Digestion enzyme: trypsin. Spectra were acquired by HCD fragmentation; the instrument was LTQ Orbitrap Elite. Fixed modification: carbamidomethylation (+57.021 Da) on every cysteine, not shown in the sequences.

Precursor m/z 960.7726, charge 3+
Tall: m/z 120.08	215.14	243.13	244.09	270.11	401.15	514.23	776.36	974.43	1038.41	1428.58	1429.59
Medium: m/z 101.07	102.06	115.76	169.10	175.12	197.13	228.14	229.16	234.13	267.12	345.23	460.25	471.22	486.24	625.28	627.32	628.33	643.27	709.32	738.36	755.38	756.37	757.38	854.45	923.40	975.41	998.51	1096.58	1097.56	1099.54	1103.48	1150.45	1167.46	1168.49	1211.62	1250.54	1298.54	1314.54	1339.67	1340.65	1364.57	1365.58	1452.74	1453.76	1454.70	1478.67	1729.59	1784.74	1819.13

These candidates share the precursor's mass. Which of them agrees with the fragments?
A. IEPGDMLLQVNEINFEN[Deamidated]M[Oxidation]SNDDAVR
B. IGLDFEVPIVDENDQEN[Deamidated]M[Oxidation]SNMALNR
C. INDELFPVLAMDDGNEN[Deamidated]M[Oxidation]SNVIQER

Chosen: A (IEPGDMLLQVNEINFEN[Deamidated]M[Oxidation]SNDDAVR). Ion types: b and y; matched: 16 for A, 2 for B and 2 for C.

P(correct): 99%
Peak labels:
mz,ion
175.12,y1
345.23,y3
460.25,y4
776.36,y7
923.40,y8
1038.41,y9
1167.46,y10
1314.54,y11
1428.58,y12
1784.74,y15
243.13,b2
643.27,b6
756.37,b7
1096.58,b10
1339.67,b12
1452.74,b13
974.43,y9-CH4SO
1150.45,y10-NH3
1250.54,y11-CH4SO
1364.57,y12-CH4SO
625.28,b6-H2O
738.36,b7-H2O
215.14,a2
228.14,int(QV)
244.09,int(NE)
270.11,int(PGD)
401.15,int(PGDM)
471.22,int(QVNE)
514.23,int(PGDML)
627.32,int(PGDMLL)
101.07,imm. Q
102.06,imm. E
120.08,imm. F
1365.58,y12-CH4SO isotope
1429.59,y12 isotope